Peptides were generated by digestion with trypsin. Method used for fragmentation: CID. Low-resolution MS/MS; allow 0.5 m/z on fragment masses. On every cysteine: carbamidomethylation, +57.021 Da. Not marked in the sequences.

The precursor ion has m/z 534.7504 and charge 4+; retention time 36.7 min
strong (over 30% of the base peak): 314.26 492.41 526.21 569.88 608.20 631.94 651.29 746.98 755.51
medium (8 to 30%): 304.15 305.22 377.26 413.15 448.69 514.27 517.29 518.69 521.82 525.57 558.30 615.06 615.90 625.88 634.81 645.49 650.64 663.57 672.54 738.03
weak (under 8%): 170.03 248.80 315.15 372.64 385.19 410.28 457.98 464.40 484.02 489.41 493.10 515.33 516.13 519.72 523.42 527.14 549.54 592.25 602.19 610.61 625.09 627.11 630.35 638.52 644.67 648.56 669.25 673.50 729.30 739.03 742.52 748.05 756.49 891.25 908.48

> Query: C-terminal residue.
Arginine, R.

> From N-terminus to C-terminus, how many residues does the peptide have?
Residues: 19.

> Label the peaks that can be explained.
377.26 [y3], 514.27 [y4], 314.26 [y5(2+)], 742.52 [y6], 558.30 [y10(2+)], 615.06 [y11(2+)], 672.54 [y12(2+)], 448.69 [y12(3+)], 738.03 [y13(2+)], 492.41 [y13(3+)], 569.88 [y15(3+)], 608.20 [y16(3+)], 631.94 [y17(3+)], 650.64 [y18(3+)], 908.48 [b8], 755.51 [b14(2+)], 663.57 [y12-H2O(2+)], 515.33 [y4+i]

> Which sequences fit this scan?
WGADTMMDLSTGKDIHTTR
Assignment confidence: very strong

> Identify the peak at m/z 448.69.
Assignment for m/z 448.69: y12(3+), i.e. the last 12 residues (DLSTGKDIHTTR), charge 3+.

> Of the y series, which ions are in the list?
y3, y4, y5, y6, y10, y11, y12, y13, y15, y16, y17 and y18.

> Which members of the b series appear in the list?
b8 and b14.

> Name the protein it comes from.
Phosphomethylpyrimidine synthase (thiC, P45740), residues 220 to 238.